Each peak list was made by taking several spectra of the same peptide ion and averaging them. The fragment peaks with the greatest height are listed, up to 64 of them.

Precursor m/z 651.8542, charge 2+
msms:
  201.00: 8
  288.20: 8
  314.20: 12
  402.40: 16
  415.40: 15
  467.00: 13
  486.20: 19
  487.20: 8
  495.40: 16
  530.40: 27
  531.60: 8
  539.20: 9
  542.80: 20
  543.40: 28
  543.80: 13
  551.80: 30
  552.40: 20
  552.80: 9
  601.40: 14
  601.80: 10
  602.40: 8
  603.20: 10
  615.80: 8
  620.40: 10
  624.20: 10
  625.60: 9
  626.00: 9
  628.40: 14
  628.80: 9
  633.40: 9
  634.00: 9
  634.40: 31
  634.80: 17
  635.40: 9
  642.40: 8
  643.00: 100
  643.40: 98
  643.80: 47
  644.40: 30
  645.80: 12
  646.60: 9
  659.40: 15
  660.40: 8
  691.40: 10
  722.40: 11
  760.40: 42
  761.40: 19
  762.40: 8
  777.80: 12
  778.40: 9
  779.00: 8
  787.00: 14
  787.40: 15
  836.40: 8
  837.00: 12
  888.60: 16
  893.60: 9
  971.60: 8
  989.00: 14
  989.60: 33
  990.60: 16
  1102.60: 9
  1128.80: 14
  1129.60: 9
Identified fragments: 288.20 [y2 +LR], 402.40 [y3 +N], 530.40 [y4 +Q], 659.40 [y5 +E], 760.40 [y6 +T], 888.60 [y7 +Q], 989.60 [y8 +T], 495.40 [y8^2], 1102.60 [y9 +I], 551.80 [y9^2], 314.20 [b3 +SII], 415.40 [b4 +T], 543.40 [b5 +Q], 1128.80 [b10], 971.60 [y8-H2O], 643.00 [parent-H2O^2], 531.60 [y4 isotope], 660.40 [y5 isotope], 761.40 [y6 isotope], 990.60 [y8 isotope]
Rank 1: SIITQTEQNLR
Reliability: 99%
Mods: none
Formula: C54H95N17O20
Backbone bonds with an ion: 9 of 10
Stretches of unproven order: S1-I2

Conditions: Biological source: Danio rerio. Fragment ions were generated by CID. Low-resolution MS/MS; allow 0.5 m/z on fragment masses.